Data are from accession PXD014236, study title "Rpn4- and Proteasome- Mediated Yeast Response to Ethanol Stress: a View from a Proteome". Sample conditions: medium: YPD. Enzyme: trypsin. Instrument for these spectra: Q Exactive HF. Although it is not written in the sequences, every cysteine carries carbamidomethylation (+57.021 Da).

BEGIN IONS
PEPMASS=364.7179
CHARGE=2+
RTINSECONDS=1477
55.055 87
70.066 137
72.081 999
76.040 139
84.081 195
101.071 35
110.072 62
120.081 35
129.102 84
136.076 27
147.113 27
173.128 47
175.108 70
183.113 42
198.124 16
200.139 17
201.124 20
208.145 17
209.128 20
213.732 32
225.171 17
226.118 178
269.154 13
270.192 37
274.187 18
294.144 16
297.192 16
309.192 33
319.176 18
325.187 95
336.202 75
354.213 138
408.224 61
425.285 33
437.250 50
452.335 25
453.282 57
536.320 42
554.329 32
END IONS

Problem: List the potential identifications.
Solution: KPQVTVG (95%)

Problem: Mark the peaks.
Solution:
ion	m/z
imm V	72.08
imm K-NH3	84.08
internal-PQ	226.12
y1	76.04
b3	354.21
imm P	70.07
internal-PQV	325.19
b3-H2O	336.20
y2	175.11
b4	453.28
internal-VT-CO	173.13
b5-H2O	536.32
internal-VT-H2O	183.11
imm Q	101.07
a4	425.29
b5	554.33
b2-NH3	209.13
internal-VT	201.12
b2-H2O	208.15
internal-PQ-CO	198.12
b5-NH3(2+)	269.15

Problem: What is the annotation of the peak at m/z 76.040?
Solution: The signal at m/z 76.040 is annotated y1: the last residue (G), charge 1+.

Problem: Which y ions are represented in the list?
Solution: y1 and y2.

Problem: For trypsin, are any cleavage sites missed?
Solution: None were missed.